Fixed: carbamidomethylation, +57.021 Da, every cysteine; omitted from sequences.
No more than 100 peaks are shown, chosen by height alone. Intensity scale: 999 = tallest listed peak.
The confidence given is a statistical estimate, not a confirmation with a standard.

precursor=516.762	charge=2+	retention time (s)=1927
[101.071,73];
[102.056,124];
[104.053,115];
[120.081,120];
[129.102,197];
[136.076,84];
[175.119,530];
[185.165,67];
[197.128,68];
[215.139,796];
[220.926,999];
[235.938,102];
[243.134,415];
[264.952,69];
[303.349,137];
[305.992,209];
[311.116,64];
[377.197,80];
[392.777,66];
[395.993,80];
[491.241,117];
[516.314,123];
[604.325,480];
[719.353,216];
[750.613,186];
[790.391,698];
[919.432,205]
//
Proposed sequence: LEADINAMR
Confidence in the match: 0.99
Other candidates: none in contention
Calculated mass: 1031.5070 Da
Observed mass: 1031.509 Da
Order not shown by the fragments: A7-M8
Matched peaks:
E immonium	102.056
M immonium	104.053
y1	175.119
a2	215.139
b2	243.134
y3	377.197
y4	491.241
y5	604.325
y6	719.353
y7	790.391
y8	919.432

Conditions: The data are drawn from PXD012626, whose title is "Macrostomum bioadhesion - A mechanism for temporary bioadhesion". The sample comes from Macrostomum lignano. Experimental condition: strain: DV1; material: tail tissue; extract: deglycosylated. Proteins were cut into peptides with trypsin. MS instrument: Q Exactive | fragmentation: HCD.